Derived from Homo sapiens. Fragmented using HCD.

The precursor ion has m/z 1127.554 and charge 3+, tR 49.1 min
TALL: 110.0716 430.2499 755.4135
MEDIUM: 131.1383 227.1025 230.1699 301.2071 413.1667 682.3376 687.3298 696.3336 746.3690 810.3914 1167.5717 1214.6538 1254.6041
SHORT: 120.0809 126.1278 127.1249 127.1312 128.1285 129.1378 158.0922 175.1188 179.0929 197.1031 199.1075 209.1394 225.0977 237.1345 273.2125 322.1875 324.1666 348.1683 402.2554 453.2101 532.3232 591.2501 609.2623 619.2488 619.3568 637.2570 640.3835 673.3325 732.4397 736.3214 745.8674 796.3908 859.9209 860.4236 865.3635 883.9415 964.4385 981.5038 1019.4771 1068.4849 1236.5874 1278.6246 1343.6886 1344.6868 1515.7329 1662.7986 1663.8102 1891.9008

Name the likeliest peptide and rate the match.
TKAEPLDPEADSHVEVFGDEPEQQLSPIFR
Estimated confidence: 0.90

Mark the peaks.
110.0716 [immonium H], 120.0809 [immonium F], 158.0922 [y1-NH3], 175.1188 [y1], 197.1031 [int. SH-CO], 199.1075 [int. EP-CO], 209.1394 [int. HV-CO], 225.0977 [int. SH], 227.1025 [int. EP], 237.1345 [int. HV], 322.1875 [y2], 324.1666 [int. SHV], 413.1667 [int. DPEA], 453.2101 [int. SHVE], 532.3232 [y4], 619.3568 [y5], 637.2570 [int. PEADSH], 687.3298 [b13-H2O^2+], 696.3336 [b13^2+], 732.4397 [y6], 745.8674 [b14^2+], 746.3690 [b14^2+ isotope], 810.3914 [b15^2+], 859.9209 [b16^2+], 860.4236 [b16^2+ isotope], 981.5038 [b9], 1019.4771 [b19^2+], 1167.5717 [b11], 1214.6538 [y10], 1236.5874 [b12-H2O], 1254.6041 [b12], 1343.6886 [y11], 1515.7329 [y13], 1662.7986 [y14], 1663.8102 [y14 isotope]

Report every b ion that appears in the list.
b9, b11, b12, b13, b14, b15, b16 and b19.

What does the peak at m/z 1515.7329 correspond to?
m/z 1515.7329, ion y13, the last 13 residues (GDEPEQQLSPIFR), charge 1+.

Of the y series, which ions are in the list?
y1, y2, y4, y5, y6, y10, y11, y13 and y14.